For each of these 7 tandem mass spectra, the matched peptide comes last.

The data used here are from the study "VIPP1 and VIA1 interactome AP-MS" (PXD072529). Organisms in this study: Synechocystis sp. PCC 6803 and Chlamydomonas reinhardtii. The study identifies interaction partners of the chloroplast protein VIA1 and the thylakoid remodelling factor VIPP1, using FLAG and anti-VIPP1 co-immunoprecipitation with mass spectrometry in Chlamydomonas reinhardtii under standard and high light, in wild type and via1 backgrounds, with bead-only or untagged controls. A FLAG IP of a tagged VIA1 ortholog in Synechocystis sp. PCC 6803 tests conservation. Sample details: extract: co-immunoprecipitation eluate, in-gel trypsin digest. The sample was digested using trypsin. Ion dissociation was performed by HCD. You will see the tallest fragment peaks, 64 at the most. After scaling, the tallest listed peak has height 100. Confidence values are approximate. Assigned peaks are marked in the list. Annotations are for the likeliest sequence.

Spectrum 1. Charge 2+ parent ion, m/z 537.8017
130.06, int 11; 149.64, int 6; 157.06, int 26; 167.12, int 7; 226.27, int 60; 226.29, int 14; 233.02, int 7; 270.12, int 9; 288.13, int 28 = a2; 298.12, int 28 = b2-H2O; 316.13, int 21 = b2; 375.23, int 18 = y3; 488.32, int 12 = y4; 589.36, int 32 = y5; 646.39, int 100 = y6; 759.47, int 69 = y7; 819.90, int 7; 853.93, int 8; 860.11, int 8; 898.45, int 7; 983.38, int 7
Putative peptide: EWLGTILSR
Estimated confidence: 99%
PTMs: none
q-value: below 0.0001
Residues the ladder does not order: E1-W2, L7-R9

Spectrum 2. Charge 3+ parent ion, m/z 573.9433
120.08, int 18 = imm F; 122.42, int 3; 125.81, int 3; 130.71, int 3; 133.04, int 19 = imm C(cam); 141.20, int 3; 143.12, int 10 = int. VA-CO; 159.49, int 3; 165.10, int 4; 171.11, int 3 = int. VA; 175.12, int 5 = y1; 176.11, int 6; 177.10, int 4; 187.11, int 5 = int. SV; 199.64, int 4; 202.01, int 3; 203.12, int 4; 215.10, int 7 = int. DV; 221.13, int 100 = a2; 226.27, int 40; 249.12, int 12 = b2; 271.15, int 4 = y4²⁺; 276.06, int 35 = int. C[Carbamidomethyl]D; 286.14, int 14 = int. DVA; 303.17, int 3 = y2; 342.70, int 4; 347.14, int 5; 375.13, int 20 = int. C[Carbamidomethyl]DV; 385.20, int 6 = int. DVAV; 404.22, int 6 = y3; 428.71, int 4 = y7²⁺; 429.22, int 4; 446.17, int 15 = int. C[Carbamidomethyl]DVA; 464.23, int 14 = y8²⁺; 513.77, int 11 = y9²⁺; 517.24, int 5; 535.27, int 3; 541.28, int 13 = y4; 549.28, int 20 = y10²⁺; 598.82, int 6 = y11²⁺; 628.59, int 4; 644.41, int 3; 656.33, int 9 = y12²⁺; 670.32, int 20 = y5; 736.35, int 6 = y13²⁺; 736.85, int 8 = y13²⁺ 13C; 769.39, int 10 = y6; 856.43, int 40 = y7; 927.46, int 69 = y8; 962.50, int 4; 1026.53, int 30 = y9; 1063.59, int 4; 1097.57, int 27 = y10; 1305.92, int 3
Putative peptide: TFC[Carbamidomethyl]DVAVASVEHTQR
Estimated confidence: 99%
PTMs: carbamidomethylation on C3
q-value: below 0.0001
Residues the ladder does not order: T1-F2

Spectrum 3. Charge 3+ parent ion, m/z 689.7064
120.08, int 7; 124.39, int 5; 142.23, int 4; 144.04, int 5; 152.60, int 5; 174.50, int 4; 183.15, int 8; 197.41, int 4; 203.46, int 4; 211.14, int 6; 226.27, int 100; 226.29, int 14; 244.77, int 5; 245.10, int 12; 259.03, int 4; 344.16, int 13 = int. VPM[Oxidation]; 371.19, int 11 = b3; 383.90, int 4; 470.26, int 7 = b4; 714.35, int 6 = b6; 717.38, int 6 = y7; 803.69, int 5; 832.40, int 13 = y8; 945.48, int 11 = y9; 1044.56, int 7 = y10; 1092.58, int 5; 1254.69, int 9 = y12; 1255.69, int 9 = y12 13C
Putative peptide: IEQVPM[Oxidation]VPLVLDDAVEGVK
Estimated confidence: 90%
PTMs: oxidation on M6
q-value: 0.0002
Residues the ladder does not order: I1-Q3, P5-M6, P8-L9, D13-K19

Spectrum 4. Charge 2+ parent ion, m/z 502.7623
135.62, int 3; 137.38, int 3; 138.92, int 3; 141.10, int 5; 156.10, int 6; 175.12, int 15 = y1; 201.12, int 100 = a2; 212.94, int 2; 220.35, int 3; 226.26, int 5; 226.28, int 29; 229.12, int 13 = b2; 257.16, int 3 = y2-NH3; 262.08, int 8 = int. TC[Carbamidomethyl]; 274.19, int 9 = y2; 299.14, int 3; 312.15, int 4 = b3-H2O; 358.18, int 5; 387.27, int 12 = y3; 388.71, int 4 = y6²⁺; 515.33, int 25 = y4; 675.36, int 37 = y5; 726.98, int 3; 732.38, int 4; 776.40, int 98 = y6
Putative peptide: DITC[Carbamidomethyl]QIVR
Estimated confidence: 99%
PTMs: carbamidomethylation on C4
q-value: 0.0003
Residues the ladder does not order: D1-I2

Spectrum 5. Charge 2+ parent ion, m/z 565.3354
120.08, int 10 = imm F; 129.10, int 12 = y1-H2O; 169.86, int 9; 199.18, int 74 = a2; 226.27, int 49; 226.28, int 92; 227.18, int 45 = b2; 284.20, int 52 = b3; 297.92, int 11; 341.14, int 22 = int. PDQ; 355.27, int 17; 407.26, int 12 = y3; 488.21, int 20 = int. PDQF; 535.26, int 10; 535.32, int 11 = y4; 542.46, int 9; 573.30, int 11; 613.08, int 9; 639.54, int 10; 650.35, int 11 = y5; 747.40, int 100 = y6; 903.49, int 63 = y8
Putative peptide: LLGVPDQFIK
Estimated confidence: 99%
PTMs: none
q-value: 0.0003
Residues the ladder does not order: F8-K10

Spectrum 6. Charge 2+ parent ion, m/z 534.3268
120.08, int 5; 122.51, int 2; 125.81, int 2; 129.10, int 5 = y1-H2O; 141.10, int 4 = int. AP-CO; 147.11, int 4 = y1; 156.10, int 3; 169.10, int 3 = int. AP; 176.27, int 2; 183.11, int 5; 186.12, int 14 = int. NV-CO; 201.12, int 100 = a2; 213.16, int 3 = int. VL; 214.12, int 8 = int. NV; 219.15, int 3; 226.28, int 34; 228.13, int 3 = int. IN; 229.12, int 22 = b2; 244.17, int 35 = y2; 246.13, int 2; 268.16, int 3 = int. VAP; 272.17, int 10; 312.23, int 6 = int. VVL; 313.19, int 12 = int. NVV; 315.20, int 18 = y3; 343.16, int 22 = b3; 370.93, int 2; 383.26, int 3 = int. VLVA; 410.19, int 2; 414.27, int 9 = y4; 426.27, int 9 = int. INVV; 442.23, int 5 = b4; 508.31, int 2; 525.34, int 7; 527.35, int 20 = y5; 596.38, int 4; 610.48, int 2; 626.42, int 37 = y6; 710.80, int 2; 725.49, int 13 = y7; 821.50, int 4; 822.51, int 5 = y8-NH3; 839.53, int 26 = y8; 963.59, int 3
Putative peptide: DINVVLVAPK
Estimated confidence: 99%
PTMs: none
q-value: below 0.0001
Residues the ladder does not order: D1-I2

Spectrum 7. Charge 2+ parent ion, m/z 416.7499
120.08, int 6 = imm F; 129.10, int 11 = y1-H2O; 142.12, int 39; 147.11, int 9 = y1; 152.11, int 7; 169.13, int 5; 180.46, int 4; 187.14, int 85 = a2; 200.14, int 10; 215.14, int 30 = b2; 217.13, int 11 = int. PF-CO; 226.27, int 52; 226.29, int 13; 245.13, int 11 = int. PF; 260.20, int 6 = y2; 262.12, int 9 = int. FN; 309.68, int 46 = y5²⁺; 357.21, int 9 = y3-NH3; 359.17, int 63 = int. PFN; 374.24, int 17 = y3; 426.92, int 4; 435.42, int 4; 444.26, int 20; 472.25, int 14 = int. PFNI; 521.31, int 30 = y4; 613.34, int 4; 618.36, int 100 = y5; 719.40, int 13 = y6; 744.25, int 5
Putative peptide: ITPFNIK
Estimated confidence: 99%
PTMs: none
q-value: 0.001
Residues the ladder does not order: none